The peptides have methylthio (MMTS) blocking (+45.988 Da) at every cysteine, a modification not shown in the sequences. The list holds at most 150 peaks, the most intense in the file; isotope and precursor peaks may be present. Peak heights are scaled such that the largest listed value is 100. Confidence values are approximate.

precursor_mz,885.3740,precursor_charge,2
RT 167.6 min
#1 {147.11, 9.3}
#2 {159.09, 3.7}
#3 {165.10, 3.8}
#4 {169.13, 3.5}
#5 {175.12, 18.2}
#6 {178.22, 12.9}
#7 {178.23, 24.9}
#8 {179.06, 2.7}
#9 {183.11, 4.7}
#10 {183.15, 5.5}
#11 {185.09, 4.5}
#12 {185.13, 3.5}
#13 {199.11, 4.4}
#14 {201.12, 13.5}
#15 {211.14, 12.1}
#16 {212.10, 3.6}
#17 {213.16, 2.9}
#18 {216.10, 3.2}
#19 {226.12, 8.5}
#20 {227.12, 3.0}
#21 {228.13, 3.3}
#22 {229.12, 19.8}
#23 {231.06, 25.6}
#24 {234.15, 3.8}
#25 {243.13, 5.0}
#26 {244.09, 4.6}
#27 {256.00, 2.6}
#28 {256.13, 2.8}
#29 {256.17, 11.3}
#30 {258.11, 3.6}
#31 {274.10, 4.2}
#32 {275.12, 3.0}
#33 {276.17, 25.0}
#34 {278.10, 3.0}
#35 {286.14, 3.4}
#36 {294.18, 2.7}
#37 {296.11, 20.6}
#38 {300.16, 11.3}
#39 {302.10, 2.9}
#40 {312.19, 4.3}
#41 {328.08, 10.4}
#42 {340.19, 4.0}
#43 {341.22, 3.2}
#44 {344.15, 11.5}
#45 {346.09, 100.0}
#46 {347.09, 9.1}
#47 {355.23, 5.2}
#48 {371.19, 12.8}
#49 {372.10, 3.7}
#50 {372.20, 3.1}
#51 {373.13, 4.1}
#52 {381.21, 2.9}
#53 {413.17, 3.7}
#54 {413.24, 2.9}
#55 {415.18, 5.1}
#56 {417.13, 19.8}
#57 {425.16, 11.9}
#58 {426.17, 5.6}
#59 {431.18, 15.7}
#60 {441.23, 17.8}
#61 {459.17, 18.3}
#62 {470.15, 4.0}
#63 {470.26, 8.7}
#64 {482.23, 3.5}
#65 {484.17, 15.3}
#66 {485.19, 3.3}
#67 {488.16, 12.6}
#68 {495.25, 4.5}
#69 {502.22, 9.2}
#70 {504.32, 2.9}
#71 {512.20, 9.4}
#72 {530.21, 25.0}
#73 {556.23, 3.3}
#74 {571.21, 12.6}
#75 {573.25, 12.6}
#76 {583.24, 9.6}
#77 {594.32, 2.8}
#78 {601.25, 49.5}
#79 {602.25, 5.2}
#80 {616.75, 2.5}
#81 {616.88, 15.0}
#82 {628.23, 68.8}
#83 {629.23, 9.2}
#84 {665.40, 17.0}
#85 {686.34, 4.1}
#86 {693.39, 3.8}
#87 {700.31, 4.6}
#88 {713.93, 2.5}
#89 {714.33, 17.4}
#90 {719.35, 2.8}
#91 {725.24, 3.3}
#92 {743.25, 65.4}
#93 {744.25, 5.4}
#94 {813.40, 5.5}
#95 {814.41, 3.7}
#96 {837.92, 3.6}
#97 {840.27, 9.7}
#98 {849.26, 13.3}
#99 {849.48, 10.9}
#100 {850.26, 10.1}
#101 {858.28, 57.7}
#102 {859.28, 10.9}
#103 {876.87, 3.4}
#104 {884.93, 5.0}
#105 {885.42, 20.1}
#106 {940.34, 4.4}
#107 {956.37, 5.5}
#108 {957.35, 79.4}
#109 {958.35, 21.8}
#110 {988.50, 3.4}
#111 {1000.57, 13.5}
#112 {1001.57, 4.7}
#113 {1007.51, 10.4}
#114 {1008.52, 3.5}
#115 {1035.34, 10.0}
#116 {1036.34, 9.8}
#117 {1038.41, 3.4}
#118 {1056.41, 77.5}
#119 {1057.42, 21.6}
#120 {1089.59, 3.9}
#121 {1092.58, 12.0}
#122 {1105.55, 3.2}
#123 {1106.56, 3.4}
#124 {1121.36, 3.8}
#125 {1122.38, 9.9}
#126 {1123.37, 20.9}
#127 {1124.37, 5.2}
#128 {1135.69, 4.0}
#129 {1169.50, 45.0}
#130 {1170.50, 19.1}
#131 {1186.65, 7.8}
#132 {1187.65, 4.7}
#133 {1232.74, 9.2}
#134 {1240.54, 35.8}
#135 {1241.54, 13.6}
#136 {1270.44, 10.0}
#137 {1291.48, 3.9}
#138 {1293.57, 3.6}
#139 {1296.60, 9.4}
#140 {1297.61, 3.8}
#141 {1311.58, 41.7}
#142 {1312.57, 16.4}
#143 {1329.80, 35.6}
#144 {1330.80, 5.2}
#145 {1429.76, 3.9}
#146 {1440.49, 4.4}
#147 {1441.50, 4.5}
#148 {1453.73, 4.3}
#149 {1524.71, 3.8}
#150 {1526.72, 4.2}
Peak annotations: 147.11 [y1+ +K] | 296.11 [y2+ +C] | 484.17 [y4+ +GM] | 571.21 [y5+ +S] | 628.23 [y6+ +G] | 743.25 [y7+ +N[Deamidated]] | 858.28 [y8+ +D] | 957.35 [y9+ +V] | 1056.41 [y10+ +V] | 1169.50 [y11+ +L] | 1240.54 [y12+ +A] | 1311.58 [y13+ +A] | 231.06 [b2+ +DD] | 346.09 [b3+ +D] | 459.17 [b4+ +I] | 530.21 [b5+ +A] | 601.25 [b6+ +A] | 714.33 [b7+ +L] | 813.40 [b8+ +V] | 278.10 [y2-H2O+] | 725.24 [y7-H2O+] | 840.27 [y8-H2O+] | 1038.41 [y10-H2O+] | 1293.57 [y13-H2O+] | 328.08 [b3-H2O+] | 512.20 [b5-H2O+] | 583.24 [b6-H2O+] | 431.18 [a4+] | 502.22 [a5+] | 573.25 [a6+] | 686.34 [a7+] | 185.13 [internal IA] | 201.12 [internal DI-CO] | 213.16 [internal LV] | 229.12 [internal DI] | 256.17 [internal IAA] | 300.16 [internal DIA] | 344.15 [internal DDI] | 355.23 [internal AALV] | 371.19 [internal DIAA] | 415.18 [internal DDIA] | 347.09 [b3+ 13C] | 372.20 [internal DIAA 13C] | 602.25 [b6+ 13C] | 629.23 [y6+ 13C] | 744.25 [y7+ 13C] | 814.41 [b8+ 13C] | 859.28 [y8+ 13C] | 958.35 [y9+ 13C] | 1057.42 [y10+ 13C] | 1170.50 [y11+ 13C] | 1241.54 [y12+ 13C] | 1312.57 [y13+ 13C]
Ranked matches: {"DDDIAALVVDN[Deamidated]GSGMCK": "confident"}
Molecular formula: C70H116N18O29S3; Theoretical neutral mass: 1768.7318 Da; Error: +0.9 ppm; Matched intensity: 62%; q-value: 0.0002; From protein: Actin, cytoplasmic 1 (Actb, P60710); Position in protein: 2-18; Order not fixed by the main ion series: G14-M15

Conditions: This one is from Mus musculus. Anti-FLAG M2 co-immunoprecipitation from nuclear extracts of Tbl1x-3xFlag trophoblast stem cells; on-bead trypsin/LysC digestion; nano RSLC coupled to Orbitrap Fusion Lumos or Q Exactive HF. Sample details: strain: TSGFP trophoblast stem cell line; material: trophoblast stem cells; genotype: Tbl1x-3xFlag overexpression; treatment: PD0325901; dose: 3 µM; extract: anti-FLAG co-immunoprecipitation of nuclear extract, on-bead digest; method: Orbitrap Fusion Lumos. The enzyme used for digestion was trypsin. Precursor fragmentation: HCD.